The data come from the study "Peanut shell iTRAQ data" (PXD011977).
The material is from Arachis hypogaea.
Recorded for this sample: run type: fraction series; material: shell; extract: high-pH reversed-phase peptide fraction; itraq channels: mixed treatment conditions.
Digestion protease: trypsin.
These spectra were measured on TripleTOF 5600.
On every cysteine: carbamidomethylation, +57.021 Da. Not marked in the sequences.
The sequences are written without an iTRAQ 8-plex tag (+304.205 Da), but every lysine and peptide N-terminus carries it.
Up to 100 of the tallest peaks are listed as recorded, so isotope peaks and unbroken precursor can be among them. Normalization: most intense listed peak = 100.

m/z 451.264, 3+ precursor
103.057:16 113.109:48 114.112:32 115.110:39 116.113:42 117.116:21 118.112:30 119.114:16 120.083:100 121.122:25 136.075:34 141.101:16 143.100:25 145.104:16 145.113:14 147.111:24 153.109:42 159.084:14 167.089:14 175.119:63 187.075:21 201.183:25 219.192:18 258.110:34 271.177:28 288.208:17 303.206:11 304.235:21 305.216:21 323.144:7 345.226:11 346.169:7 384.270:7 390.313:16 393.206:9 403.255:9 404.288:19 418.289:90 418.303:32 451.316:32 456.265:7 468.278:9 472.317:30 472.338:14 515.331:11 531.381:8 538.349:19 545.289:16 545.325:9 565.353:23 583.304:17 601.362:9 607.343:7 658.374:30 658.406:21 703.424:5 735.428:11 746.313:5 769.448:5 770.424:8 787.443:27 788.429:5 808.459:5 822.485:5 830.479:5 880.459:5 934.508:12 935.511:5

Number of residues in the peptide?
9 amino acid residues.

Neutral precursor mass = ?
First m/z − 1.00728, then × 3: 1350.770 Da.

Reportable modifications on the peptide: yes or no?
The answer is no.

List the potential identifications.
IFEGEALLR (95%)

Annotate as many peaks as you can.
m/z 113.109: reporter
m/z 114.112: reporter
m/z 115.110: reporter
m/z 116.113: reporter
m/z 117.116: reporter
m/z 118.112: reporter
m/z 119.114: reporter
m/z 121.122: reporter
m/z 175.119: y1
m/z 258.110: internal GEA
m/z 271.177: y2-NH3
m/z 288.208: y2
m/z 305.216: whole tag
m/z 384.270: y3-NH3
m/z 418.303: b1
m/z 472.317: y4
m/z 601.362: y5
m/z 787.443: y7
m/z 880.459: b5
m/z 934.508: y8
m/z 935.511: y8 13C

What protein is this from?
Uncharacterized protein (Ahy_A10g046944, A0A445B116), residues 75 to 83 (not unique: other genes encoding it, 1).

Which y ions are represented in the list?
y1, y2, y4, y5, y7 and y8.

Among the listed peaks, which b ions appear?
b1 and b5.

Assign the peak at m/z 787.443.
m/z 787.443 corresponds to y7, i.e. the last 7 residues (EGEALLR), charge 1+.